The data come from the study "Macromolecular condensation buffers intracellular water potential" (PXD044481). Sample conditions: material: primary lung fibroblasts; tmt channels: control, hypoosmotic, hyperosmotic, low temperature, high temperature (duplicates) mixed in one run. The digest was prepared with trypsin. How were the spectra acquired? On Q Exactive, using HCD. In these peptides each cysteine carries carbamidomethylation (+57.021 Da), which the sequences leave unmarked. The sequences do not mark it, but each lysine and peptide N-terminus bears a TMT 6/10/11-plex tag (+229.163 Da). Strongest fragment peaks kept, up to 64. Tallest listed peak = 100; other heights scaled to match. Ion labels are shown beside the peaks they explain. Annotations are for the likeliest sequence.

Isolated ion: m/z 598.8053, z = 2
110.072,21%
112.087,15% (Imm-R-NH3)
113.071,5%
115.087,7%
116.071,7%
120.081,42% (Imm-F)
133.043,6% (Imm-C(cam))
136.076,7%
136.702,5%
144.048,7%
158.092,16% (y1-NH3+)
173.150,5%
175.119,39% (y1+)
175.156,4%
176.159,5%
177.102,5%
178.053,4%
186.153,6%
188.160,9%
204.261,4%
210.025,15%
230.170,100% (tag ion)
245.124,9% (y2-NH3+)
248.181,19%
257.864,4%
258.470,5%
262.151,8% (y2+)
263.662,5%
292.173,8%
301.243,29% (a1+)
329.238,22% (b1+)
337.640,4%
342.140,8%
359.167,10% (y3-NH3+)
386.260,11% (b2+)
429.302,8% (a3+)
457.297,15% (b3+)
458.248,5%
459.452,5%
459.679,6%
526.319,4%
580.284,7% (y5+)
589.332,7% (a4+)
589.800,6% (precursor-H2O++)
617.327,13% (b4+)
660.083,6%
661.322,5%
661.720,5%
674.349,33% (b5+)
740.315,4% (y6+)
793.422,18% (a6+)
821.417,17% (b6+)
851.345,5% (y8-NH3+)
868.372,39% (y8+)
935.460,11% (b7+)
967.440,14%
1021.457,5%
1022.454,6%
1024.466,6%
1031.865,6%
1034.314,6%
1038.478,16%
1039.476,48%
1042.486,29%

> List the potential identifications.
1. VGACGFNSR 0.99

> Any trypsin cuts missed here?
No site was missed.

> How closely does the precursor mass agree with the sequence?
The m/z calculates to 598.8058, so the error is -0.9 ppm.

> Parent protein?
Long-chain fatty acid transport protein 4 (Slc27a4, Q91VE0), residues 400 to 408.